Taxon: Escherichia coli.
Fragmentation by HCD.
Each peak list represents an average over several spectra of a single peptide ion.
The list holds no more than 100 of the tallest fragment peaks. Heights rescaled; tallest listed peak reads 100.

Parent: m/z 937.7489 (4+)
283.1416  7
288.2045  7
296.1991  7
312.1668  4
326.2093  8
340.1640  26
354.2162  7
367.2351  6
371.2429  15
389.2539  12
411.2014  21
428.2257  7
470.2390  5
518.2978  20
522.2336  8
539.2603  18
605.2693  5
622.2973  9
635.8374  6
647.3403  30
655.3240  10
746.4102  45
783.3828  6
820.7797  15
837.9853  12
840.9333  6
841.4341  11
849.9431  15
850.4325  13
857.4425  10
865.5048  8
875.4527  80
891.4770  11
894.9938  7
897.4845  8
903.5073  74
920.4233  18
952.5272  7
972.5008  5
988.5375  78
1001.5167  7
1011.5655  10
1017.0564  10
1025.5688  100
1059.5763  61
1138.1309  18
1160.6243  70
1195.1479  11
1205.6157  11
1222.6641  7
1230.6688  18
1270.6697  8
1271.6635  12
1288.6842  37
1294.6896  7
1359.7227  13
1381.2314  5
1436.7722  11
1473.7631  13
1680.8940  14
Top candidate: NKKPVVALESTIISHGMPFPQNAQTAIEVEETIR, 90%
PTMs: none
Molecular formula: C165H271N45O52S
Monoisotopic mass: 3746.9665 Da
Matched intensity: 84%
Bonds covered: 16 of 33
Protein: Pseudouridine-5'-phosphate glycosidase (psuG, P33025)
Fragment ions: 288.2045 = y2 | 296.1991 = internal PVV | 340.1640 = internal PQN | 354.2162 = b3-17 | 367.2351 = internal PVVA | 371.2429 = b3 | 389.2539 = y3 | 411.2014 = internal PQNA | 470.2390 = internal PFPQ | 518.2978 = y4 | 539.2603 = internal PQNAQ | 635.8374 = y11-18^2 | 647.3403 = y5 | 655.3240 = internal PFPQNA | 746.4102 = y6 | 820.7797 = b23^3 | 837.9853 = b16^2 | 840.9333 = y15-18^2 | 841.4341 = y15-17^2 | 849.9431 = y15^2 | 850.4325 = y15^2 iso1 | 857.4425 = y7-18 | 875.4527 = y7 | 894.9938 = b17-17^2 | 903.5073 = b17^2 | 988.5375 = y8 | 1017.0564 = b19-17^2 | 1025.5688 = b19^2 | 1059.5763 = y9 | 1138.1309 = b21^2 | 1160.6243 = y10 | 1195.1479 = b22^2 | 1230.6688 = b23^2 | 1270.6697 = y11-18 | 1271.6635 = y11-17 | 1288.6842 = y11 | 1294.6896 = b24^2 | 1359.7227 = y12 | 1473.7631 = y13